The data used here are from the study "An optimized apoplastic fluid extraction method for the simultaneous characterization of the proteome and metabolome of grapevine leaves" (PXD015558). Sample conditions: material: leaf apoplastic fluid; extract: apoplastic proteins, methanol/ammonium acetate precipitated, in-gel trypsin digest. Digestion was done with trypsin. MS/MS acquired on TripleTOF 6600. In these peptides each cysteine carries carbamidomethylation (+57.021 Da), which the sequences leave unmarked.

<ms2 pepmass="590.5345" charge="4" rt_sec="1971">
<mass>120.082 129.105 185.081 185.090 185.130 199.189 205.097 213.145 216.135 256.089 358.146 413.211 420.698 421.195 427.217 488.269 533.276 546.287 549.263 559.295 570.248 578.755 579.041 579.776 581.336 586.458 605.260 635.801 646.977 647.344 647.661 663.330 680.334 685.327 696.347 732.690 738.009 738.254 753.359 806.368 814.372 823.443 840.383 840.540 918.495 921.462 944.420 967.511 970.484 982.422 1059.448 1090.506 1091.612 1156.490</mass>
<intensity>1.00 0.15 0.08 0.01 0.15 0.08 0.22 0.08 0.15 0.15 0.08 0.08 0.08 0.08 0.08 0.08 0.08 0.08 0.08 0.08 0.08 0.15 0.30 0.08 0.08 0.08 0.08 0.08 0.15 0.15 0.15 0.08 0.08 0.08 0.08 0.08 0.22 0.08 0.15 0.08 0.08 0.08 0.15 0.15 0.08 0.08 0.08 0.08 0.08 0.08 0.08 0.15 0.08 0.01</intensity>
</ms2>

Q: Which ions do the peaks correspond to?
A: 559.295 = y5, 696.347 = y6, 753.359 = y7, 840.383 = y8, 420.698 = y8 2+, 1156.490 = y11, 578.755 = y11 2+, 921.462 = y17 2+, 646.977 = y18 3+, 685.327 = y19 3+, 738.009 = y21 3+, 205.097 = b2, 605.260 = b6, 1090.506 = b10, 570.248 = y11-NH3 2+, 944.420 = b9-NH3, 185.090 = PS internal, 216.135 = SK internal, 120.082 = F immonium, 421.195 = y8 2+ iso1

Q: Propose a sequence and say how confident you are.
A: FGTDPSKLDELGCVSGHNQAAR
Estimated confidence: 99%

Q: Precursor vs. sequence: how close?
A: Computed m/z 590.5328, giving +2.8 ppm error.

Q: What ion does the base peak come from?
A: The ion observed at m/z 120.082 is F immonium. It represents the immonium ion of phenylalanine.